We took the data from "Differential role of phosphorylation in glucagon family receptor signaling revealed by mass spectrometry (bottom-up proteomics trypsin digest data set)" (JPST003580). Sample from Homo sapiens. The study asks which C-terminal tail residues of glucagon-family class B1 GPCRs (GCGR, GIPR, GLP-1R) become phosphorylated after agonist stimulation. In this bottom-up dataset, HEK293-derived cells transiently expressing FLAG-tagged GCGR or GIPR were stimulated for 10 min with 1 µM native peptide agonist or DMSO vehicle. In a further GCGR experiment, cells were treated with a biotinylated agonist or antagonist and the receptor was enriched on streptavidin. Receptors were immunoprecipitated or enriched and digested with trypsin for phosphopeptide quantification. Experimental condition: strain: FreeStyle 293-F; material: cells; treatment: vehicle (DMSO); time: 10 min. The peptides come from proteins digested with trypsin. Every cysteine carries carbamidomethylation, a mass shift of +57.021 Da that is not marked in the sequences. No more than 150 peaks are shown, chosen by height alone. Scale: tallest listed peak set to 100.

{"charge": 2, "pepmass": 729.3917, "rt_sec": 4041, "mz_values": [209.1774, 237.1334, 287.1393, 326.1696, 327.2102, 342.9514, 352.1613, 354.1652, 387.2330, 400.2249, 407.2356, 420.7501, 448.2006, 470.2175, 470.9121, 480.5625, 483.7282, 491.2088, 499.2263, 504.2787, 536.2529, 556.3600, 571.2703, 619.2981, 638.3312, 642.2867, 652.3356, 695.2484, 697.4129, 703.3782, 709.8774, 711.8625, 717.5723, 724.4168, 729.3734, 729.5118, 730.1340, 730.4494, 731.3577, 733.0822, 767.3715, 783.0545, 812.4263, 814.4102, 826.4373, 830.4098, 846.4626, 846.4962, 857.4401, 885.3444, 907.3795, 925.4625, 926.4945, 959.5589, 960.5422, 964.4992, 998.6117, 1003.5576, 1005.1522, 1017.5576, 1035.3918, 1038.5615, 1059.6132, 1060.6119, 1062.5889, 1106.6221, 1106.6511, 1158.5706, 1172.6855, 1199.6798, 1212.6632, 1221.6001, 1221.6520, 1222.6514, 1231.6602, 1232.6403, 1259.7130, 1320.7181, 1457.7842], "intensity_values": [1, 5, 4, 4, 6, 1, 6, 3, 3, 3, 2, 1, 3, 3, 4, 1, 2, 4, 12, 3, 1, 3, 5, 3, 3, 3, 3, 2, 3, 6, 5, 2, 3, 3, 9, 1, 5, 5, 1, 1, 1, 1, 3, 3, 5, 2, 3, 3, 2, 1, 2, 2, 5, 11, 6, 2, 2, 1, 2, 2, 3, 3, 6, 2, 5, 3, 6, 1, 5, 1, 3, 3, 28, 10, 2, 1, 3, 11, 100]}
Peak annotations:
m/z 846.4626: y_8
m/z 959.5589: y_9 +L
m/z 1106.6221: y_10 +F
m/z 1221.6520: y_11 +D
m/z 1320.7181: y_12 +V
m/z 237.1334: b_2 +HV
m/z 352.1613: b_3 +D
m/z 499.2263: b_4 +F
m/z 925.4625: b_8
m/z 652.3356: y_12-NH3++
m/z 1222.6514: y_11 isotope
ID: HVDFLEAISSALR
Probability correct: 0.99
Modified residues: none | Molecular formula: C65H104N18O20 | Precursor error: +1.0 ppm | Backbone bonds with an ion: 6 of 12 | Protein match: HEAT repeat-containing protein 3 (HEATR3, Q7Z4Q2) | Protein positions: 508-520 | Species: Homo sapiens | Neutral mass: 1456.769 Da | Order not fixed by the main ion series: E6-I8, S9-R13